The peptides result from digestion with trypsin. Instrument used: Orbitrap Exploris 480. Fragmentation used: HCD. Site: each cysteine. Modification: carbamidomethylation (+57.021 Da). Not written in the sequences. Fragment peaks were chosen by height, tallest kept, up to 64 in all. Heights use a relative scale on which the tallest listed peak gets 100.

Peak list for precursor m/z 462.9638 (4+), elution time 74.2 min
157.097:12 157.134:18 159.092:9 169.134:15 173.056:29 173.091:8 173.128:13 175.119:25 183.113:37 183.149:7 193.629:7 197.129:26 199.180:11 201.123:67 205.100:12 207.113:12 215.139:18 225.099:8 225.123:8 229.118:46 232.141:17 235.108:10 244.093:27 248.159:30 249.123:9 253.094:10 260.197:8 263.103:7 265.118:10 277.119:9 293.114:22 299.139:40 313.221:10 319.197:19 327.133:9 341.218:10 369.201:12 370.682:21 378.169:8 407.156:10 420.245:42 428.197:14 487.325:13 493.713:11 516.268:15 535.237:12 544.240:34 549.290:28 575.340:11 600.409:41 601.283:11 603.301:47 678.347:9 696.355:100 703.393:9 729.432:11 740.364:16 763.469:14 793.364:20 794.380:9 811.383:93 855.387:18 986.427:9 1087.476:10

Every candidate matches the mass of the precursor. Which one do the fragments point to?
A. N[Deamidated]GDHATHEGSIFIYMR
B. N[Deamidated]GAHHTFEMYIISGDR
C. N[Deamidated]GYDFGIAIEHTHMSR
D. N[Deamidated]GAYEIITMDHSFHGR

Answer: D

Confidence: 0.98
Assigned peaks: b2 = 173.056; y1 = 175.119; y2 = 232.141; b3 = 244.093; y3 = 369.201; y6(2+) = 370.682; b4 = 407.156; y7(2+) = 428.197; y8(2+) = 493.713; y4 = 516.268; y9-18(2+) = 535.237; y9(2+) = 544.240; y5 = 603.301; y6 = 740.364; y13-18(2+) = 794.380; y7 = 855.387; y8 = 986.427; y9 = 1087.476